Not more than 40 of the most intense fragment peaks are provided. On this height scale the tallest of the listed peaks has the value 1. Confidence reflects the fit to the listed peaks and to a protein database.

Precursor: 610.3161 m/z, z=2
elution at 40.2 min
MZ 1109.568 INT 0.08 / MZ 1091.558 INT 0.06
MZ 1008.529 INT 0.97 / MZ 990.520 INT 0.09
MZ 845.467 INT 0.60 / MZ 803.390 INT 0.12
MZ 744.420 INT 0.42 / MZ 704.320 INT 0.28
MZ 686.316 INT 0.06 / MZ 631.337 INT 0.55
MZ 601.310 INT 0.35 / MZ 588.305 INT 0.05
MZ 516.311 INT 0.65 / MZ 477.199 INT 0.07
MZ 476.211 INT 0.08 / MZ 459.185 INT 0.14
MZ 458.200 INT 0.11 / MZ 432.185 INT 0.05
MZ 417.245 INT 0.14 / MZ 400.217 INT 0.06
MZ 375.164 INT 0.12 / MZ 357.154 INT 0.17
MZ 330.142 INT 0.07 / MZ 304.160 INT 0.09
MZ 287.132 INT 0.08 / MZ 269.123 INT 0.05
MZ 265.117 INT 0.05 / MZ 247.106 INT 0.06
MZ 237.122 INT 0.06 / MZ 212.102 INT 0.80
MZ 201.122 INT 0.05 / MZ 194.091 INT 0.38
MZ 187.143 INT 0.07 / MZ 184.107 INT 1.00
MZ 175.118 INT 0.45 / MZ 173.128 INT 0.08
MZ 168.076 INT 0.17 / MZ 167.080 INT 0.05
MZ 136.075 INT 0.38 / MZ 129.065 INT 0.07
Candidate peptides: {"QT(-18.01)YTLDVLER": "90%"}
Mods: dehydration on T2
Chemical formula: C54H86N14O18
Explained intensity: 91%
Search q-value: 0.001
Protein match: Fibroblast growth factor receptor 3 (FGFR3, P22607)
Protein positions: 239-248
Species: Homo sapiens
Measured neutral mass: 1218.618 Da
Order not shown by the fragments: none
Peak assignments: a2 = 184.11, y8 = 1008.53, b2 = 212.10, y4 = 516.31, y7 = 845.47, y5 = 631.34, y1 = 175.12, y6 = 744.42, b2-H2O = 194.09, Y immonium = 136.08, p-H2O++ = 601.31, b6 = 704.32, b3-H2O = 357.15, b4-NH3 = 459.19, y3 = 417.25, b7 = 803.39, b3 = 375.16, b4-H2O = 458.20, y8-H2O = 990.52, y2 = 304.16, b4 = 476.21, y2-NH3 = 287.13, YT-CO internal = 237.12, y9 = 1091.56, y3-NH3 = 400.22, T(-18.01)Y internal = 247.11, b6-H2O = 686.32, YT internal = 265.12

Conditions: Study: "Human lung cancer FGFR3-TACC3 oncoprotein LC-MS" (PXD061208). The origin of the sample is Homo sapiens. Conditions of this sample: strain: A549; material: cell lysate immunoprecipitate; extract: anti-FLAG immunoprecipitation. Proteins were proteolysed with trypsin. Acquisition details: instrument Orbitrap Exploris 480, fragmentation HCD.